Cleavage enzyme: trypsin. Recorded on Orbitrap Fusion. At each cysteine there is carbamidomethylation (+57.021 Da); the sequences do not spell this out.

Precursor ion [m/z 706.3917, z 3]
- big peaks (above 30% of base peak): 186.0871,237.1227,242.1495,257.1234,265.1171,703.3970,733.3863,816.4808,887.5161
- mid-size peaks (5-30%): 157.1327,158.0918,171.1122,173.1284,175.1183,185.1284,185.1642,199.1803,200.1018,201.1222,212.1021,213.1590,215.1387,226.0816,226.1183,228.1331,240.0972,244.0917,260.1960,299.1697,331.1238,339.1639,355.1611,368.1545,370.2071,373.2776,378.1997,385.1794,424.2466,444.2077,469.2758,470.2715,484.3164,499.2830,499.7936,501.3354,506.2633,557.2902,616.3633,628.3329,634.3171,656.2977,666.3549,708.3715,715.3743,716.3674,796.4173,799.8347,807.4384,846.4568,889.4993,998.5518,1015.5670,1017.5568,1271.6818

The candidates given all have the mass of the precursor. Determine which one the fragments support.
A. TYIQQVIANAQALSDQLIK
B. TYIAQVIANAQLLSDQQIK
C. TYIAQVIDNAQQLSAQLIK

A. Match counts for b and y ions: 15 for A, 3 for B and 5 for C.

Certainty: 99%
Labelled peaks: IA-CO internal 157.1327 | AN-CO internal 158.0918 | LS-CO internal 173.1284 | IA internal 185.1284 | VI-CO internal 185.1642 | AN internal 186.0871 | AQ internal 200.1018 | LS internal 201.1222 | VI internal 213.1590 | QV internal 228.1331 | a2 237.1227 | IQ internal 242.1495 | DQ internal 244.0917 | QQ internal 257.1234 | y2 260.1960 | b2 265.1171 | IAN internal 299.1697 | SDQ internal 331.1238 | IQQ internal 370.2071 | y3 373.2776 | b3 378.1997 | ANAQ internal 385.1794 | LSDQ internal 444.2077 | IQQV internal 469.2758 | y4-NH3 484.3164 | y9-H2O²⁺ 499.2830 | y4 501.3354 | b4 506.2633 | y5 616.3633 | b5 634.3171 | y6 703.3970 | b6-H2O 715.3743 | b6-NH3 716.3674 | b6 733.3863 | y7 816.4808 | b7 846.4568 | y8 887.5161 | y9-NH3 998.5518 | y9 1015.5670 | y12 1271.6818